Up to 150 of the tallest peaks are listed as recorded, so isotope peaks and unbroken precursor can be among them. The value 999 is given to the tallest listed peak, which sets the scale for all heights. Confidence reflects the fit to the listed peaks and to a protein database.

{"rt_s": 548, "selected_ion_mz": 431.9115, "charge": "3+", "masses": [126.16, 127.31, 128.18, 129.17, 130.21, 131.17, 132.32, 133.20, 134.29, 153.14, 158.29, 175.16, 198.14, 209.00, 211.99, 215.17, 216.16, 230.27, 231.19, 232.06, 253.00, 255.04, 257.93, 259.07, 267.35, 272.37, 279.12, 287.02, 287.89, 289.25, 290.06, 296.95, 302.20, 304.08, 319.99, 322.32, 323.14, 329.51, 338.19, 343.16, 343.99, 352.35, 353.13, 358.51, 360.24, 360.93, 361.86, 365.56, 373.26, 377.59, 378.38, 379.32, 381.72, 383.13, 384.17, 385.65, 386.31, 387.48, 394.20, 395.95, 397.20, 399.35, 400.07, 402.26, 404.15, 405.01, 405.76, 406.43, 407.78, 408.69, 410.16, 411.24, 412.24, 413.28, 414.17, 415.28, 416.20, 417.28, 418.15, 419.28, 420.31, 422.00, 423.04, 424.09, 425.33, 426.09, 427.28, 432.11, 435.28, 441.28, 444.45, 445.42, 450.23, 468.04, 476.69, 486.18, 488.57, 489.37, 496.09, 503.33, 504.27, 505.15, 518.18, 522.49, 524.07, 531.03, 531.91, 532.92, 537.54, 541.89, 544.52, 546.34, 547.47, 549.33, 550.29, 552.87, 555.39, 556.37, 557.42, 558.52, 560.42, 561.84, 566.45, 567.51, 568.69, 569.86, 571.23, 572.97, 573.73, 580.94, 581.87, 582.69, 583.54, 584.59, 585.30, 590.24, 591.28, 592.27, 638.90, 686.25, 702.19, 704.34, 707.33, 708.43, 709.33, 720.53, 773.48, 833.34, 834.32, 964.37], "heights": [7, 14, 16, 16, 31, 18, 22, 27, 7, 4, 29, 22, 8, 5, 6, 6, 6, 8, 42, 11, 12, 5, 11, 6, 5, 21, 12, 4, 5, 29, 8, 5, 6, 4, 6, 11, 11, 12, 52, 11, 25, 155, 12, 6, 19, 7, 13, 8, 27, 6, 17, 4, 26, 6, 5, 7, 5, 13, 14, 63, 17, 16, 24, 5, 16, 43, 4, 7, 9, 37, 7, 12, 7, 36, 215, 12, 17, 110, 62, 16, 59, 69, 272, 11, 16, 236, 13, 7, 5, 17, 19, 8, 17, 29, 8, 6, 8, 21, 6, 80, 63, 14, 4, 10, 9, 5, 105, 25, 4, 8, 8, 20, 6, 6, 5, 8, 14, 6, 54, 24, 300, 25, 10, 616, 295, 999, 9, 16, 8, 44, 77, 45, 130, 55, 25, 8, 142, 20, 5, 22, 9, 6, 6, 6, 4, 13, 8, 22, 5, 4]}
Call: (+304.21)-RLESSGAGGR
Estimated probability: 99%
PTMs: a TMTpro tag on the N-terminus | Mass error: +0.4 ppm | Protein: Myeloid leukemia factor 2 (MLF2, Q15773) | Position in protein: 213-222 | Species: Homo sapiens | Precursor neutral mass: 1292.713 Da
What each peak is:
175.16: y1
289.25: y3
591.28: y7
833.34: y9
231.19: b1^2+
395.95: b4^2+
468.04: b6^2+
503.33: b7^2+
531.91: b8^2+
560.42: b9^2+
557.42: b2-NH3
352.35: b3^2+ or y8-NH3^2+
417.28: y5 or y9^2+
426.09: precursor-H2O^3+
558.52: b2-NH3 13C
592.27: y7 13C
834.32: y9 13C

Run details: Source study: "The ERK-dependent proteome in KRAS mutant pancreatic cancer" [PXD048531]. The sample comes from Homo sapiens. Experimental condition: material: cultured cells; health: pancreatic ductal adenocarcinoma (KRAS mutant); extract: total peptides (global proteome); multiplexed conditions: SCH772984 1 uM vs vehicle (DMSO), 1 h and 24 h; fraction: 15. Protein digestion was performed with trypsin. For these measurements the instrument was Orbitrap Fusion Lumos and fragmentation was done by CID. Expect fragment mass errors of up to 0.5 m/z.